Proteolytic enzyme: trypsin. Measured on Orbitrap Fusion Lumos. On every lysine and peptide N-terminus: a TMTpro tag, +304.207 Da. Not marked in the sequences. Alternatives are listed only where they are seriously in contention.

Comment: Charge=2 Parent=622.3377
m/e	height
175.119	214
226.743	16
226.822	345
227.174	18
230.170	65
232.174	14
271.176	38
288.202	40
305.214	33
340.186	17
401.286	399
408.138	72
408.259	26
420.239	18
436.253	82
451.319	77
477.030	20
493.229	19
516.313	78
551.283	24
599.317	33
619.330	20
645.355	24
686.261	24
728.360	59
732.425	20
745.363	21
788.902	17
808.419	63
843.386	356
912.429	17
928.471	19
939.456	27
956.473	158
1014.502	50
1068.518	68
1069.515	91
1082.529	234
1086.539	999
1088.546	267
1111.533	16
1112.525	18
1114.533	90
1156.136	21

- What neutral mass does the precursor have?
  It comes to 1242.661 Da, via (m/z − 1.00728) × 2.

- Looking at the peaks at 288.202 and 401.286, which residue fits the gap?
  Observed 113.084, residue mass 113.084, matched to leucine or isoleucine (L/I).

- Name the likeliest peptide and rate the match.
  MYQ[Deamidated]DLIR - secure

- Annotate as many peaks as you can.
  175.12: y_1, 271.18: y_2-NH3, 288.20: y_2, 305.21: intact tag, 401.29: y_3, 408.14: int(YQ[Deamidated]D), 408.26: a_1, 436.25: b_1, 516.31: y_4, 599.32: b_2, 645.36: y_5, 728.36: b_3, 808.42: y_6, 843.39: b_4, 928.47: a_5, 956.47: b_5